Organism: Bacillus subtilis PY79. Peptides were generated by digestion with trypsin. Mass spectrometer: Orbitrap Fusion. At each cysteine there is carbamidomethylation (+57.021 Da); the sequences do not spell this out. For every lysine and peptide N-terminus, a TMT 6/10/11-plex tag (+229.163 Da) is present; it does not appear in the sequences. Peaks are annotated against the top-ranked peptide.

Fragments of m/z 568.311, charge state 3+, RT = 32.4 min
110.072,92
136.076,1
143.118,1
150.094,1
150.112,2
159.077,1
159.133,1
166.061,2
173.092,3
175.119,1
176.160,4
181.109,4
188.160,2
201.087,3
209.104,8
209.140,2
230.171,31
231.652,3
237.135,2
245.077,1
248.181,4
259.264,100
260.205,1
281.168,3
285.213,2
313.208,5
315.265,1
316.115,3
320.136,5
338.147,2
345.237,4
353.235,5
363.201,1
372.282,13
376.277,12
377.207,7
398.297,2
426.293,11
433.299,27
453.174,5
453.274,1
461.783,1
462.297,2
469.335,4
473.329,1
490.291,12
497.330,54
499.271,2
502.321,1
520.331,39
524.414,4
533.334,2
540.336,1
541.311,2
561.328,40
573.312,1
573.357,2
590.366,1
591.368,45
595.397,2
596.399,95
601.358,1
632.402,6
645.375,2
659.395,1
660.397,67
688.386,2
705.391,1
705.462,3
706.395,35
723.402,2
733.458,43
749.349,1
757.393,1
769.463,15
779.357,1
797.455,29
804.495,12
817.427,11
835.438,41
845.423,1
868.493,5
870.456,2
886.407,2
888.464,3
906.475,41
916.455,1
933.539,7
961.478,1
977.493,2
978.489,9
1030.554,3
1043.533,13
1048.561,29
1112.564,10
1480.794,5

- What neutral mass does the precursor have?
  Neutral mass = 3 × (m/z − 1.00728) = 1701.911 Da.

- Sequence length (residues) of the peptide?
  A total of 12 residues.

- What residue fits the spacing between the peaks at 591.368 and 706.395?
  The match is aspartate (D): gap 115.027, residue mass 115.027.

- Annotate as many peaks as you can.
  - b4-CH4SO, 596.40
- imm(H), 110.07
- b4, 660.40
- b3-CH4SO, 497.33
- y4, 591.37
- b5-CH4SO, 733.46
- y7, 906.48
- y6, 835.44
- b3, 561.33
- y3, 520.33
- y5, 706.40
- intact tag, 230.17
- b5, 797.46
- b8-CH4SO, 1048.56
- y2, 433.30
- a5, 769.46
- y8, 1043.53
- b2, 490.29
- b6-CH4SO, 804.50
- y1, 376.28
- y6-H2O, 817.43
- b2-CH4SO, 426.29
- b8, 1112.56
- int HA, 209.10
- b7-CH4SO, 933.54
- b1, 377.21
- a4, 632.40
- b6, 868.49
- int HAED, 453.17
- int HAE-H2O, 320.14
- int HA-CO, 181.11
- int AED, 316.12
- y7-H2O, 888.46
- int AE, 201.09
- int AE-CO, 173.09
- a2, 462.30
- a3, 533.33
- y4-H2O, 573.36
- int VH, 237.14
- int HAE, 338.15
- int VH-CO, 209.14
- y5-H2O, 688.39
- b7²⁺, 499.27
- y3-H2O, 502.32
- int ED, 245.08
- int AS, 159.08

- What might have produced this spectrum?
  M[+15.9949]IAVHAEDASGK 99%

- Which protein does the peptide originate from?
  Peptide deformylase 2 (defB, Q45495), residues 72 to 83.

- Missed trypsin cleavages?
  Zero missed sites.

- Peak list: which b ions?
  b1, b2, b3, b4, b5, b6, b7 and b8.

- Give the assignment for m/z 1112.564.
  m/z 1112.564, ion b8, the first 8 residues (MIAVHAED), charge 1+.